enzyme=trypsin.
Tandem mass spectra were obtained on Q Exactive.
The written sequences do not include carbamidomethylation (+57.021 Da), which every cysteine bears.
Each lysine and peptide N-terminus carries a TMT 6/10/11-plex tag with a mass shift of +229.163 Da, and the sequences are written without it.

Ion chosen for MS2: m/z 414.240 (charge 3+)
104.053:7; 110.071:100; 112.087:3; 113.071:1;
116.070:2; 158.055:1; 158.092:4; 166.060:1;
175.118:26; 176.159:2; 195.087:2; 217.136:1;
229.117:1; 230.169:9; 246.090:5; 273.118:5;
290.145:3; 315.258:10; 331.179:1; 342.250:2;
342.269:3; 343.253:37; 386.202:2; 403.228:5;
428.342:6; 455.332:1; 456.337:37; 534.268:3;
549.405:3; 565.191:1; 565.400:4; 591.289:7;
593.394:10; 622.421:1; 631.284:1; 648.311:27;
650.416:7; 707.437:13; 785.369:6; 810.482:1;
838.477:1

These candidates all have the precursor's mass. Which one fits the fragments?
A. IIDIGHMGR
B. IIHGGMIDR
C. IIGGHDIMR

Final answer: B, IIHGGMIDR. Match counts for b and y ions: 4 for A, 13 for B and 6 for C.

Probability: 99%
Peaks accounted for:
m/z 104.053: imm M
m/z 110.071: imm H
m/z 112.087: imm R-NH3
m/z 158.092: y1-NH3+
m/z 175.118: y1+
m/z 195.087: internal HG
m/z 229.117: internal ID
m/z 230.169: intact tag
m/z 246.090: internal GGM
m/z 273.118: y2-NH3+
m/z 290.145: y2+
m/z 315.258: a1+
m/z 343.253: b1+
m/z 386.202: y3-NH3+
m/z 403.228: y3+
m/z 428.342: a2+
m/z 456.337: b2+
m/z 534.268: y4+
m/z 565.400: a3+
m/z 591.289: y5+
m/z 593.394: b3+
m/z 622.421: a4+
m/z 631.284: y6-NH3+
m/z 648.311: y6+
m/z 650.416: b4+
m/z 707.437: b5+
m/z 785.369: y7+
m/z 810.482: a6+
m/z 838.477: b6+